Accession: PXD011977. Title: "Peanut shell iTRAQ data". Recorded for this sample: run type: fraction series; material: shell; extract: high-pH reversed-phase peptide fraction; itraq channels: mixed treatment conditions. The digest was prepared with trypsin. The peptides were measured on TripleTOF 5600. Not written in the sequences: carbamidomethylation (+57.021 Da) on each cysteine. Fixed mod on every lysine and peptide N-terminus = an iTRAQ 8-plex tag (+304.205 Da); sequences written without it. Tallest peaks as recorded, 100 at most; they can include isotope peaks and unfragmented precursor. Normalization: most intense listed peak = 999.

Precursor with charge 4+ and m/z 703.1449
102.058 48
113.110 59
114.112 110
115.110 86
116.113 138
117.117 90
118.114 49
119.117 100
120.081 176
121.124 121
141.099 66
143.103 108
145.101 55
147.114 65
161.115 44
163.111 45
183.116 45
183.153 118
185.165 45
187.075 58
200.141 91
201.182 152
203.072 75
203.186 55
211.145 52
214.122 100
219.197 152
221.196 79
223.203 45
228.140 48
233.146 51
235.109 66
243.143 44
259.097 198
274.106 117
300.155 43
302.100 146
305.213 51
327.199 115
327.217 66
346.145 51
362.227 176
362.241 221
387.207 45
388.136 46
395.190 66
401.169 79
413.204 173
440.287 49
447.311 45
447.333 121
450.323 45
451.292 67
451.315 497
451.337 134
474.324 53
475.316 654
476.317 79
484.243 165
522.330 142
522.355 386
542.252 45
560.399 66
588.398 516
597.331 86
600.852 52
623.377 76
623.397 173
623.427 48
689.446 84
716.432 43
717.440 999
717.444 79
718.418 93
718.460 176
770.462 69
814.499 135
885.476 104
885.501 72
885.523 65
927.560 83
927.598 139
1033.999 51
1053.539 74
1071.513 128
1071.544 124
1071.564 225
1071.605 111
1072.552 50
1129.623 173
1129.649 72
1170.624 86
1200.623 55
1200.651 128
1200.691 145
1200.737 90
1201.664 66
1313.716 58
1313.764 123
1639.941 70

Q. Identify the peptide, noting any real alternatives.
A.
1) GIIEPISDAIVNLVN[Deamidated]ADFTAK: 0.95

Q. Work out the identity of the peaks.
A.
  113.11 reporter ion
  114.11 reporter ion
  115.11 reporter ion
  116.11 reporter ion
  117.12 reporter ion
  118.11 reporter ion
  119.12 reporter ion
  274.11 internal-SDA
  300.16 internal-DAI
  302.10 internal-N[Deamidated]AD
  305.21 cleaved tag
  362.24 b1
  401.17 internal-VN[Deamidated]AD
  413.20 internal-PISD
  440.29 internal-IVNL
  451.32 y1
  475.32 b2
  476.32 b2 isotope
  484.24 internal-PISDA
  522.36 y2
  560.40 a3
  588.40 b3
  623.40 y3
  689.45 a4
  717.44 b4
  770.46 y4
  814.50 b5
  885.50 y5
  927.60 b6
  1053.54 y7-H2O
  1071.56 y7
  1129.65 b8
  1170.62 y8
  1200.69 b9
  1313.76 b10
  1639.94 b13

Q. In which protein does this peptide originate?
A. D-3-phosphoglycerate dehydrogenase (Ahy_B04g068939, A0A444ZB77), residues 463 to 483.

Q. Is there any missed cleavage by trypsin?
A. None present.